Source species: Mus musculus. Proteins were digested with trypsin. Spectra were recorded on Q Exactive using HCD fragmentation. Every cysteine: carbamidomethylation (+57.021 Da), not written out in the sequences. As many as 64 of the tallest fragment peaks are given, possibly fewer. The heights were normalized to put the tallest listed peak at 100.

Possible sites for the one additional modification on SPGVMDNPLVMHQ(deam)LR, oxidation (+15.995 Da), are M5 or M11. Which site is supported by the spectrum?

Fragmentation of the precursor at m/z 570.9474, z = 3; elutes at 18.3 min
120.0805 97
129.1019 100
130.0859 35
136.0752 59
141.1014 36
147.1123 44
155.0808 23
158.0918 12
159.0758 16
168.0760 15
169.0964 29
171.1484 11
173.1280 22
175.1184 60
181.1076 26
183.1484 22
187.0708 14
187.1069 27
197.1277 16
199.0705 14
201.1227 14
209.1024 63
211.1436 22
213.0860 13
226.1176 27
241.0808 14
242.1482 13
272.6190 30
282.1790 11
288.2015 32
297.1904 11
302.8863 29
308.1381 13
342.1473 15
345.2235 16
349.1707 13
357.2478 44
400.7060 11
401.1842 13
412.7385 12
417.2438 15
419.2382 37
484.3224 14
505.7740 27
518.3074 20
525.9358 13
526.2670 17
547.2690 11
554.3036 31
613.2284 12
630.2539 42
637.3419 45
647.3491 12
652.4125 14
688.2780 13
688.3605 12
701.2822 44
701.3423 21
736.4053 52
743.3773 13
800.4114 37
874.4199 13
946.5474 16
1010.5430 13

With the modification at M11, the peptide reads SPGVMDNPLVM(ox)HQ(deam)LR. The ions y8^2+ at 505.7740, b7 at 701.2822 and y6 at 800.4114 fit M11 and not M5.

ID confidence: very high
Fragment matches: y1-NH3 at 158.09, y1 at 175.12, y2 at 288.20, y6^2+ at 400.71, y3 at 417.24, y8^2+ at 505.77, y4 at 554.30, y5-CH4SO at 637.34, b7 at 701.28, y5 at 701.34, y6-CH4SO at 736.41, y6 at 800.41, y8-CH4SO at 946.55, y8 at 1010.54